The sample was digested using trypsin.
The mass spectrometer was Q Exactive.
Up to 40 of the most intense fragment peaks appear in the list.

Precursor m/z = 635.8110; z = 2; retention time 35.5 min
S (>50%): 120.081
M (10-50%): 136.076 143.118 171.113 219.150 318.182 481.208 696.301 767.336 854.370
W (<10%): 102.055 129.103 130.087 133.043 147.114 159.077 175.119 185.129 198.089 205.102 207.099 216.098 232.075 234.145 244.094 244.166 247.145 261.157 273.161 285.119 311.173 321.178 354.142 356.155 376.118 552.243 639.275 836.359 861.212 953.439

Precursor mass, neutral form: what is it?
The m/z less the proton mass (1.00728), all multiplied by 2, is 1269.607 Da.

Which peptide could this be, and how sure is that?
GIFVSAGSAC[+57.0215]SSK
ID confidence: firm, 99%

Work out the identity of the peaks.
120.081 [imm F], 129.103 [y1-H2O], 130.087 [y1-NH3], 133.043 [imm C(cam)], 143.118 [a2], 147.114 [y1], 159.077 [internal SA], 171.113 [b2], 198.089 [internal SAG-H2O], 216.098 [internal SAG], 219.150 [internal FV-CO], 232.075 [internal AC[+57.0215]], 234.145 [y2], 247.145 [internal FV], 318.182 [b3], 321.178 [y3], 481.208 [y4], 552.243 [y5], 639.275 [y6], 696.301 [y7], 767.336 [y8], 836.359 [y9-H2O], 854.370 [y9], 953.439 [y10]

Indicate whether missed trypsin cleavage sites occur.
No missed sites.